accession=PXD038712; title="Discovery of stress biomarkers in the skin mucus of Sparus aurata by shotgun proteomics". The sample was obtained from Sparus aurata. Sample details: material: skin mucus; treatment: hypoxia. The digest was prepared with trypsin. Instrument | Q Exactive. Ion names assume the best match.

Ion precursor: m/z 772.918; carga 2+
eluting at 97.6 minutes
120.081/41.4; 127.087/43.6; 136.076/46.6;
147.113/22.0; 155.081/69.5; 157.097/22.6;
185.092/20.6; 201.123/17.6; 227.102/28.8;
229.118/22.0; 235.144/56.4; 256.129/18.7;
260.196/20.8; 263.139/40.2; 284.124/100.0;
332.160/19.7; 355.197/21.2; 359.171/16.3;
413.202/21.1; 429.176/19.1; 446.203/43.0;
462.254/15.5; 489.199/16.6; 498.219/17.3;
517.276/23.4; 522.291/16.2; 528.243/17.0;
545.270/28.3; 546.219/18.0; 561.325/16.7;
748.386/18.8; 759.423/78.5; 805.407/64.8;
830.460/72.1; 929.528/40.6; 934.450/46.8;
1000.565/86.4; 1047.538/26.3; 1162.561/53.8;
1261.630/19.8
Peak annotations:
| m/z | ion |
|---|---|
| 147.113 | y1 |
| 462.254 | y4 |
| 561.325 | y5 |
| 759.423 | y7 |
| 830.460 | y8 |
| 929.528 | y9 |
| 1000.565 | y10 |
| 185.092 | b2 |
| 332.160 | b3 |
| 446.203 | b4 |
| 545.270 | b5 |
| 429.176 | b4-NH3 |
| 528.243 | b5-NH3 |
| 157.097 | a2 |
| 517.276 | a5 |
| 359.171 | PFN internal |
| 413.202 | PTVD internal |
| 120.081 | imm(F) |
Call: SPFNVAVAPTVDLSK (confidence 99%)
Molecular formula: C70H113N17O22
Explained intensity: 44%
Cleavages seen: 10 of 14
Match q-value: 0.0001
From protein: Filamin A (flna, A0A671TIY6)
Stretches of unproven order: S1-P2, P9-T10, D12-S14
Further peaks fit a co-eluting peptide: GPEVDIEGPEFDIK (2+), giving b2 155.081, y2 260.196, b3 284.124, b5 498.219, y4 522.291, y6 748.386, y7 805.407, y8 934.450, y9 1047.538, y10 1162.561, y11 1261.630